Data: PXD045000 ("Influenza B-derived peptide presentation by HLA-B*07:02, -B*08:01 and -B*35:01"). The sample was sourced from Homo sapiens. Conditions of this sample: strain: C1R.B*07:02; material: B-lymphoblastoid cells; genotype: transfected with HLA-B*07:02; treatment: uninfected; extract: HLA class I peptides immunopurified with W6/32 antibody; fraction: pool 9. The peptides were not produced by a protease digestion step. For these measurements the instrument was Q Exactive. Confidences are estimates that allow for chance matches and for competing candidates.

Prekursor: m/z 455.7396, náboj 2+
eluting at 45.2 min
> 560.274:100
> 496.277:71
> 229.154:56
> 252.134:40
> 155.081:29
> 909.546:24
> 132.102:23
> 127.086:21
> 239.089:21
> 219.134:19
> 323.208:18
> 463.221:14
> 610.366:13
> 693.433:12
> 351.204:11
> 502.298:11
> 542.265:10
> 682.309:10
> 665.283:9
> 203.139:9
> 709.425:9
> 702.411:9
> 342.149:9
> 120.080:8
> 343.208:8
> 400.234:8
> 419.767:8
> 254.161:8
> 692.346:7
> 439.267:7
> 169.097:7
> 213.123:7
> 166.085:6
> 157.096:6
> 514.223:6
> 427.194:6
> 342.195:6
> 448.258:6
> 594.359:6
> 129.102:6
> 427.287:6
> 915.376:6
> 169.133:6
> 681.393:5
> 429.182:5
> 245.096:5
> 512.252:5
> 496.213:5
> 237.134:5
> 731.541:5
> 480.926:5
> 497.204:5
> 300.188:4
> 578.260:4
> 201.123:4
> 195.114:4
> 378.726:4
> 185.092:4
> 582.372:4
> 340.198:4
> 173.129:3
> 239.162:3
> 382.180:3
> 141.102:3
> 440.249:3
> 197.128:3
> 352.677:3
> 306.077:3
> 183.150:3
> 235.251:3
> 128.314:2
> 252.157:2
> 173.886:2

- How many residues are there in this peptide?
  9 residues in total.

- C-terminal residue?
  L/I (leucine or isoleucine).

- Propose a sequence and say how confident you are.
  GPPVPPM[Oxidation]SL
Probability: 99%

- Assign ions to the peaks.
  a2 (127.086), y1 (132.102), b2 (155.081), y2-H2O (201.123), y2 (219.134), b3 (252.134), a4 (323.208), internal PPM[Oxidation] (342.149), b4 (351.204), internal PPM[Oxidation]S (429.182), b5 (448.258), y4 (463.221), y5-CH4SO (496.277), y5-H2O (542.265), y5 (560.274), b7 (692.346)

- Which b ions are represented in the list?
  b2, b3, b4, b5 and b7.

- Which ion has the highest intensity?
  The signal at m/z 560.274 corresponds to y5, namely the last 5 residues (PPMSL), charge 1+.

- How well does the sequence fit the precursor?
  Calculated m/z 455.7388 implies an error of +1.8 ppm.

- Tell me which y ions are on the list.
  y1, y2, y4 and y5.